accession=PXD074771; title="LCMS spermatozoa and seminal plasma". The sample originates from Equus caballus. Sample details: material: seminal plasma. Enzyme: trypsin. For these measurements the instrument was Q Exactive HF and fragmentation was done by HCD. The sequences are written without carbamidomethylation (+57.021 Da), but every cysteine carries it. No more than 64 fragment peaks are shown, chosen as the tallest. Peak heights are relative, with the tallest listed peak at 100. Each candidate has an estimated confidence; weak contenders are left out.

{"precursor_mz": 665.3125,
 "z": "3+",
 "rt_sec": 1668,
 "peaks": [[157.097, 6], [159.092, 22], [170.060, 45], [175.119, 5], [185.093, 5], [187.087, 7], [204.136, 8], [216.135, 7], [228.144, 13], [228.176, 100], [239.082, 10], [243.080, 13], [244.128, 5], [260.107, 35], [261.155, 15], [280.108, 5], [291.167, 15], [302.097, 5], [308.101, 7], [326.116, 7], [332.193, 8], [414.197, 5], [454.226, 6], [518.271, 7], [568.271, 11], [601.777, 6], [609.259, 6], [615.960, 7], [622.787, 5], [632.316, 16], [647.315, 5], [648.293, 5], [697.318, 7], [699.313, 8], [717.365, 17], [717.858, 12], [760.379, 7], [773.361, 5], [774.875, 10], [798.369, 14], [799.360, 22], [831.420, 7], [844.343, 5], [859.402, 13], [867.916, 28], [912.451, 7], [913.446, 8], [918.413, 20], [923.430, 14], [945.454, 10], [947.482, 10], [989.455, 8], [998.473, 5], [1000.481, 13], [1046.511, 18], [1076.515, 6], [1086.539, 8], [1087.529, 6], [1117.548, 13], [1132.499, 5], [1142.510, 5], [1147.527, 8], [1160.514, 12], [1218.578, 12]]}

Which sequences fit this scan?
MQWDSKTATNAQNWANK, probability 99%

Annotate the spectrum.
159.09 W immonium, 243.08 b2-NH3, 244.13 y2-NH3, 260.11 b2, 261.16 y2, 332.19 y3, 518.27 y4, 609.26 b11-NH3++, 632.32 y5, 717.37 y13++, 760.38 y6, 774.88 y14++, 831.42 y7, 859.40 y15-NH3++, 867.92 y15++, 923.43 y16-NH3++, 945.45 y8, 1046.51 y9, 1117.55 y10, 1218.58 y11

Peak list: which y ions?
y2, y3, y4, y5, y6, y7, y8, y9, y10, y11, y13, y14 and y15.

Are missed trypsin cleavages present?
The number of missed sites is 1: after K6.

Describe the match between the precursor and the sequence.
Theoretical m/z 665.3110; mass error +2.2 ppm.